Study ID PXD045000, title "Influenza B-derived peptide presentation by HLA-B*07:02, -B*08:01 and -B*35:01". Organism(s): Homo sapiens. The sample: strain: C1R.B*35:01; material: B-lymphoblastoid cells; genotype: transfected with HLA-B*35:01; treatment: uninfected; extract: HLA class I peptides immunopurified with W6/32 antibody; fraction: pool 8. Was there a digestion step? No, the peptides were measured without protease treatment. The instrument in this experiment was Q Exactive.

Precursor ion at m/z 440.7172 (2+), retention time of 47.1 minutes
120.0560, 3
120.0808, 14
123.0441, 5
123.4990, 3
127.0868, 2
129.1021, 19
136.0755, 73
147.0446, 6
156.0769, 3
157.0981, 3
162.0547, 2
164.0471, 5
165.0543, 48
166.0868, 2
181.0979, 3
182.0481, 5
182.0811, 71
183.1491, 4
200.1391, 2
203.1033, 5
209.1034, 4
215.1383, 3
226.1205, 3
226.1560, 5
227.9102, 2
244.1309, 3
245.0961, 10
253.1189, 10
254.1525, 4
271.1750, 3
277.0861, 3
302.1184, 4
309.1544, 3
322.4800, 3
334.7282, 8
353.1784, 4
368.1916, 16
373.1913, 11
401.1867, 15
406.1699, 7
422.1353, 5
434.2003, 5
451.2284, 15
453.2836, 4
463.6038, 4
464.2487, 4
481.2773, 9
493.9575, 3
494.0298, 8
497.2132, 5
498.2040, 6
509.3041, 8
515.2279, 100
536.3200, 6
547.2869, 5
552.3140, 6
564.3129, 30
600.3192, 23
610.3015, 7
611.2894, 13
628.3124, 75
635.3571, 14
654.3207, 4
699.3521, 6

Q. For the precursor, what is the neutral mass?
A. 879.420 Da, from (m/z − 1.00728) × 2.

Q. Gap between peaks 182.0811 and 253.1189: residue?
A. They sit 71.0378 apart, and that matches alanine (A) (residue mass 71.0371).

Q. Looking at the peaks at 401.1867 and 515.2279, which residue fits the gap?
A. The peaks are 114.0412 apart, matching asparagine (N) with residue mass 114.0429.

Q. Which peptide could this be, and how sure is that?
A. M(ox)PGVNIAY
Estimated confidence: high

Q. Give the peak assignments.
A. y1 (182.0811); y2 (253.1189); b2 (245.0961); b3 (302.1184); b4 (401.1867); b5 (515.2279); b6 (628.3124); b7 (699.3521); b2-CH4SO (181.0979); b5-CH4SO (451.2284); b5-H2O (497.2132); b5-NH3 (498.2040); b6-CH4SO (564.3129); b6-H2O (610.3015); b6-NH3 (611.2894); b7-CH4SO (635.3571); a4 (373.1913); a6 (600.3192); internal GV-CO (129.1021); internal GV (157.0981); internal PGV (254.1525); internal PGVN (368.1916); internal PGVNI (481.2773); internal PGVNIA (552.3140); Y immonium (136.0755)